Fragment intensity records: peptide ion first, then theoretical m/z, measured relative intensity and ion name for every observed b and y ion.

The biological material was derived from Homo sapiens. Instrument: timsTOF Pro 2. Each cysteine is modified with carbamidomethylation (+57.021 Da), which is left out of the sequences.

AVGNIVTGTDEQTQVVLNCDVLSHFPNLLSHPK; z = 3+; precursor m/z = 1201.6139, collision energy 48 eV
342.177 34 b4
455.261 100 b5
468.257 34 y4
554.330 33 b6
595.327 27 y10++
655.377 30 b7
695.385 7 y12++
712.399 44 b8
813.446 17 b9
905.520 24 y8
939.470 39 y16++
996.012 38 y17++
1045.546 33 y18++
1052.589 14 y9
1057.516 22 b11
1286.622 15 b13
1338.184 18 y23++
1395.698 27 y24++
1414.681 17 b14
1474.732 32 y26++
1513.749 21 b15
1525.256 33 y27++
1574.790 36 y28++

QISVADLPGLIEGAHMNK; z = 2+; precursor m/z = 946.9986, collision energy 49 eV
329.182 51 b3
392.196 78 y3
529.255 81 y4
614.314 87 b6
657.314 26 y6
727.398 36 b7
786.356 100 y7
824.451 13 b8
881.473 37 b9
899.440 39 y8
1012.524 5 y9
1069.546 38 y10
1166.599 77 y11
1236.683 31 b12
1394.710 36 y13
1651.847 30 y16

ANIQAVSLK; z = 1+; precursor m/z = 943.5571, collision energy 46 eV
347.229 18 y3
446.297 87 y4
498.267 19 b5
517.334 76 y5
597.336 59 b6
645.393 100 y6
684.367 53 b7

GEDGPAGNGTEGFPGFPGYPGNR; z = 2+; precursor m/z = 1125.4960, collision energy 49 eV
443.236 48 y4
663.321 76 y6
760.374 100 y7
907.442 48 y8
964.464 35 y9
1042.407 54 b12
1061.516 46 y10
1189.476 7 b13
1394.649 40 y13

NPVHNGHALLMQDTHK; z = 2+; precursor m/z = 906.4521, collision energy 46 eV
311.171 100 b3
385.219 13 y3
448.230 36 b4
500.246 51 y4
562.273 76 b5
628.305 51 y5
756.354 54 b7
759.345 68 y6
827.391 24 b8
872.429 75 y7
1056.551 55 y9
1184.599 36 b11

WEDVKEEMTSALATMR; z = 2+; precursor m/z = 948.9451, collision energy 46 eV
306.159 52 y2
431.156 66 b3
478.244 78 y4
530.225 47 b4
591.328 37 y5
749.397 54 y7
787.362 5 b6
850.445 100 y8
916.405 59 b7
981.486 24 y9
1110.528 31 y10
1235.525 18 b10
1239.571 42 y11
1367.666 43 y12
1490.683 43 b13

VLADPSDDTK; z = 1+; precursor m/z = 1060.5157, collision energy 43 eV
662.299 100 y6
777.326 75 y7
813.362 56 b8
848.363 28 y8
914.410 54 b9

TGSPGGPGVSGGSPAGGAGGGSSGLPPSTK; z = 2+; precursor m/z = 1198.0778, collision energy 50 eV
400.183 74 b5
529.298 74 y5
642.382 86 y6
710.347 99 b9
786.436 53 y8
797.379 16 b10
854.400 84 b11
873.468 100 y9
1685.809 84 y21

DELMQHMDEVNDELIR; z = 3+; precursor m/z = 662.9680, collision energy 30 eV
245.077 37 b2
358.161 47 b3
401.287 67 y3
429.738 54 y7++
489.201 38 b4
500.697 38 b8++
530.330 90 y4
617.260 34 b5
645.357 47 y5
671.774 53 b11++
685.822 48 y11++
749.851 20 y12++
759.400 100 y6
815.372 36 y13++
858.468 19 y7
871.914 97 y14++
885.359 29 b7
936.435 54 y15++
987.511 40 y8
1000.386 29 b8
1102.537 33 y9
1129.429 34 b9
1228.497 30 b10
1233.578 6 y10

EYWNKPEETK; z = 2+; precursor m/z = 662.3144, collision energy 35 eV
293.113 78 b2
479.193 64 b3
506.246 98 y4
593.235 75 b4
603.298 92 y5
721.330 54 b5
731.393 69 y6
845.436 100 y7
1031.516 53 y8
1076.468 78 b8

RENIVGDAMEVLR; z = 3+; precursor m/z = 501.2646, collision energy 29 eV
286.151 57 b2
400.194 29 b3
495.258 57 y9++
513.278 100 b4
516.314 28 y4
612.346 28 b5
647.354 33 y5
669.368 38 b6
718.392 37 y6
784.395 23 b7
833.419 35 y7
855.432 28 b8
890.440 38 y8
989.508 40 y9

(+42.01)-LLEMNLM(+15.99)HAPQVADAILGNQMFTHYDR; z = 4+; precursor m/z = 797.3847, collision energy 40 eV
290.146 48 y2
453.209 18 y3
549.245 20 y8++
556.267 39 b9++
590.268 25 y4
668.823 26 b11++
691.316 51 y5
691.320 27 y11++
718.357 35 b12++
747.862 39 y12++
838.384 50 y6
876.412 39 y15++
925.946 24 y16++
969.425 100 y7
1038.502 67 y18++
1074.021 26 y19++
1097.483 13 y8
1268.548 20 y10
1336.639 40 b11

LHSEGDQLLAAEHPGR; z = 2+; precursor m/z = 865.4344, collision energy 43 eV
251.150 100 b2
329.193 50 y3
338.182 75 b3
466.252 50 y4
467.225 62 b4
595.295 59 y5
639.273 72 b6
666.332 83 y6
737.369 12 y7
767.332 7 b7
850.453 46 y8
880.416 50 b8
963.537 50 y9
993.500 65 b9
1064.537 27 b10
1091.596 53 y10
1206.623 72 y11
1263.644 37 y12
1392.687 5 y13